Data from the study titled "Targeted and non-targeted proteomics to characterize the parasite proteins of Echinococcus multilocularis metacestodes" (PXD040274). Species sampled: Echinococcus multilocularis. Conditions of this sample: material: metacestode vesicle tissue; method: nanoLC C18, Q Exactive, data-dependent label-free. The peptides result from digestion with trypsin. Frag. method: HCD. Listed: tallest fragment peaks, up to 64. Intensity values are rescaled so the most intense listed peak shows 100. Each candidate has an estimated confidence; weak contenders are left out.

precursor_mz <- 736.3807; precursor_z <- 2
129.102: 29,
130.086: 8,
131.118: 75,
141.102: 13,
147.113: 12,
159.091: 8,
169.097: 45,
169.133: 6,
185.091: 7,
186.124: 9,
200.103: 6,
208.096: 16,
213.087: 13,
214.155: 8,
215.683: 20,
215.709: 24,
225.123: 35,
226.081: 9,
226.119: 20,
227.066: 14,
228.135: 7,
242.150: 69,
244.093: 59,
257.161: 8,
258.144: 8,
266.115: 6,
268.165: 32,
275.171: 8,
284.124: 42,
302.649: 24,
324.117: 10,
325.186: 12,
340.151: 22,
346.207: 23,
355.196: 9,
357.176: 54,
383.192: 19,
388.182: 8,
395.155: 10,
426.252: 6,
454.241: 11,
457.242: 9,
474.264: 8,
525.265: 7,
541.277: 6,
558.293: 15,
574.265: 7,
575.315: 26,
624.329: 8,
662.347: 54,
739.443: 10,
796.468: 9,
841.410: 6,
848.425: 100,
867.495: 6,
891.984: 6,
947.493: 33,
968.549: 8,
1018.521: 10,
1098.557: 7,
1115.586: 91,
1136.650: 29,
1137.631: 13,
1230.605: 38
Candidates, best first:
1. LQDPAVWSTQAQK 99%
Molecular formula: C65H102N18O21
Theoretical neutral mass: 1470.7467 Da
Explained intensity: 72%
Bond coverage: 11 of 12
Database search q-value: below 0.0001
Precursor neutral mass: 1470.747 Da
Residues the ladder does not order: L1-Q2
Fragment matches: [(848.425, "y7"), (1115.586, "y10"), (242.150, "b2"), (244.093, "internal QD"), (357.176, "b3"), (662.347, "y6"), (169.097, "internal PA"), (284.124, "internal DPA"), (1230.605, "y11"), (225.123, "b2-NH3"), (947.493, "y8"), (268.165, "internal PAV"), (129.102, "y1-H2O"), (575.315, "y5"), (346.207, "y3"), (340.151, "b3-NH3"), (383.192, "internal DPAV"), (558.293, "y10^2"), (141.102, "internal PA-CO"), (213.087, "internal DP"), (147.113, "y1"), (454.241, "internal PAVW"), (1018.521, "y9"), (457.242, "y4-NH3"), (474.264, "y4"), (258.144, "y2-NH3"), (257.161, "y2-H2O"), (159.091, "imm W"), (130.086, "y1-NH3"), (275.171, "y2"), (624.329, "b6"), (214.155, "a2"), (388.182, "internal STQA"), (525.265, "b5"), (1098.557, "y10-NH3"), (185.091, "internal DP-CO"), (541.277, "internal PAVWS"), (200.103, "internal QA")]
Likely co-fragmented peptide: VPQVTSSVSGKPATAGPAIVPSR, 3+, precursor 736.08. Ions: b3 325.186, y7 739.443, y8 796.468, y10 968.549